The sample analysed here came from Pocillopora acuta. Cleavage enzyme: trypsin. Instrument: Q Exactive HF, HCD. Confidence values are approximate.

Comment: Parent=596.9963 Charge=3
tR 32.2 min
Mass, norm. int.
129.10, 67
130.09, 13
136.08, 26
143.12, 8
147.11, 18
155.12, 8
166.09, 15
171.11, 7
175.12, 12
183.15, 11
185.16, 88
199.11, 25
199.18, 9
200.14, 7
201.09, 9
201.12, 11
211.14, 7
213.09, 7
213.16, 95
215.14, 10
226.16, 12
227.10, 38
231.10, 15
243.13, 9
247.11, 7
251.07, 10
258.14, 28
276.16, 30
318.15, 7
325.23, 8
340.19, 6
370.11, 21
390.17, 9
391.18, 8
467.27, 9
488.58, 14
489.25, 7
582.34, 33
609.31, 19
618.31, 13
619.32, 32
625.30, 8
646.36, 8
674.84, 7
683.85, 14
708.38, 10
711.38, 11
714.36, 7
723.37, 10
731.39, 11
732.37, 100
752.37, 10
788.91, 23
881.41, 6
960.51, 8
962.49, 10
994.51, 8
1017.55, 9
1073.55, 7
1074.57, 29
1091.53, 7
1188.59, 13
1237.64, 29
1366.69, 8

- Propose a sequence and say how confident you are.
  VLLPEYGGTKINLDEK
Match confidence: 0.99

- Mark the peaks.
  {"732.37": "y13++", "213.16": "b2", "185.16": "a2", "129.10": "y1-H2O", "227.10": "internal PE", "619.32": "y11++", "276.16": "y2", "1074.57": "y10", "1237.64": "y11", "258.14": "y2-H2O", "136.08": "immonium Y", "199.11": "internal PE-CO", "788.91": "y14++", "147.11": "y1", "683.85": "y12++", "488.58": "y13+++", "130.09": "y1-NH3", "618.31": "y5", "731.39": "y6", "183.15": "internal LP-CO", "723.37": "y13-H2O++", "1017.55": "y9", "390.17": "internal PEY", "1366.69": "y12", "391.18": "y3", "211.14": "internal LP", "674.84": "y12-H2O++", "714.36": "y6-NH3", "340.19": "internal LPE"}